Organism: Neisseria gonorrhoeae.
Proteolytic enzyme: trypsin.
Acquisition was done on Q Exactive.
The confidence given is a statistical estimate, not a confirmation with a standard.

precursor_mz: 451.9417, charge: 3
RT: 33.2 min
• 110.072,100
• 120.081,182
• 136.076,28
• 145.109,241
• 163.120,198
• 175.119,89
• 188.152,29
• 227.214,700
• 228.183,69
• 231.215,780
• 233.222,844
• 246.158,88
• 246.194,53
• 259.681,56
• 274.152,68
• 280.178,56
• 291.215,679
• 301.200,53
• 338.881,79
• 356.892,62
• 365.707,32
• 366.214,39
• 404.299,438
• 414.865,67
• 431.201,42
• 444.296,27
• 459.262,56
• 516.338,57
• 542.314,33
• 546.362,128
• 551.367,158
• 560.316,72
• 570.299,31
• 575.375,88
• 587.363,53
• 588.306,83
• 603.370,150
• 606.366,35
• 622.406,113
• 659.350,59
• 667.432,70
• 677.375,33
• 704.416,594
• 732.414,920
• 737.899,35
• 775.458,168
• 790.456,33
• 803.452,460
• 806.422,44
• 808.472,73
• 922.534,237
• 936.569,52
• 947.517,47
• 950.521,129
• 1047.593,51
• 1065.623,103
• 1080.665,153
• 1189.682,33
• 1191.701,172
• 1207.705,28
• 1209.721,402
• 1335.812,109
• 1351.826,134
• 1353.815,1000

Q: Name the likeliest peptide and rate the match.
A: (itraq4)-EK(itraq4)GEAFLK(itraq4) [very strong]

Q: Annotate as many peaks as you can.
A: 120.081 is Imm-F, 145.109 is cleaved tag, 246.158 is a1, 274.152 is b1, 291.215 is y1, 404.299 is y2, 551.367 is y3, 575.375 is a3, 603.370 is b3, 622.406 is y4, 704.416 is a4, 732.414 is b4, 775.458 is a5, 790.456 is y6-H2O, 803.452 is b5, 808.472 is y6, 950.521 is b6, 1080.665 is y7, 1353.815 is precursor

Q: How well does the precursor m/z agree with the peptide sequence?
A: Expected m/z 451.9416; deviation +0.3 ppm.